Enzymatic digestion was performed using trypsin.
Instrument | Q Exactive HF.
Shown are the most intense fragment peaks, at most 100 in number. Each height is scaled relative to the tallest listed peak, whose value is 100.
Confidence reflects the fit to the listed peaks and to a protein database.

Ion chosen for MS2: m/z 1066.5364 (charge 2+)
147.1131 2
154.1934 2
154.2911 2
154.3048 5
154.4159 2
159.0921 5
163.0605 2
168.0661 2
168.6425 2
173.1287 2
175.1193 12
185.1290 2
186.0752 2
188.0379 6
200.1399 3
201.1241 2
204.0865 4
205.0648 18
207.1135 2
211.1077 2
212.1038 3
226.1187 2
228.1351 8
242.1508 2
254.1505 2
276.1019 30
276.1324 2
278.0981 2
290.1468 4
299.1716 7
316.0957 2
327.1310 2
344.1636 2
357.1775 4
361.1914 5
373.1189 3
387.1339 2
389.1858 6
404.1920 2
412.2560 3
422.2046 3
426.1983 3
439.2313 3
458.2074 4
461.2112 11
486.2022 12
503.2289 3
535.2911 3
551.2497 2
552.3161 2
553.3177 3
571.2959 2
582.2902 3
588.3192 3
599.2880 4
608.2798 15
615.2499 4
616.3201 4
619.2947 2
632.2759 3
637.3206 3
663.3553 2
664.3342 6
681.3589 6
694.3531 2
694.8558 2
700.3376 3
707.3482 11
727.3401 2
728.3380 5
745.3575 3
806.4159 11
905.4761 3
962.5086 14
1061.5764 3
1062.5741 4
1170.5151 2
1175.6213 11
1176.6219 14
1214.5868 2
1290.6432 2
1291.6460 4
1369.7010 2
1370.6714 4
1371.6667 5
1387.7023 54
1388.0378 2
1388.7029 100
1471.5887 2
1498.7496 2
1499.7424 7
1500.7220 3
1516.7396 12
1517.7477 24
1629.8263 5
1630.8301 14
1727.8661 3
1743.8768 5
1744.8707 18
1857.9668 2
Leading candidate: GM(+15.99)ALNLEPDNVGVVVFGNDR, probability 0.99
Calculated monoisotopic mass: 2131.0368 Da; Matched intensity: 53%; Backbone bonds with an ion: 17 of 19; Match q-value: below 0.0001
Matched peaks:
y1	175.1193
int AL	185.1290
int LN-CO	200.1399
b2	205.0648
b3-CH4SO	212.1038
int LN	228.1351
b3	276.1019
y2	290.1468
int ALN	299.1716
int PDN	327.1310
int NLE	357.1775
a4	361.1914
b4	389.1858
y3	404.1920
int ALNL	412.2560
int PDNV	426.1983
b5-CH4SO	439.2313
y4	461.2112
b5-NH3	486.2022
b5	503.2289
b6-CH4SO	552.3161
int PDNVGV	582.2902
y11 2+	588.3192
b6-NH3	599.2880
y5	608.2798
b7-CH4SO	681.3589
y13 2+	694.3531
y13 2+ M+1	694.8558
y6	707.3482
b7-H2O	727.3401
b7	745.3575
y7	806.4159
y9	962.5086
y10	1061.5764
y10 M+1	1062.5741
y11	1175.6213
y11 M+1	1176.6219
y12	1290.6432
y13-H2O	1369.7010
y13-NH3	1370.6714
y13-NH3 M+1	1371.6667
y13	1387.7023
y14	1516.7396
y15	1629.8263
y16	1743.8768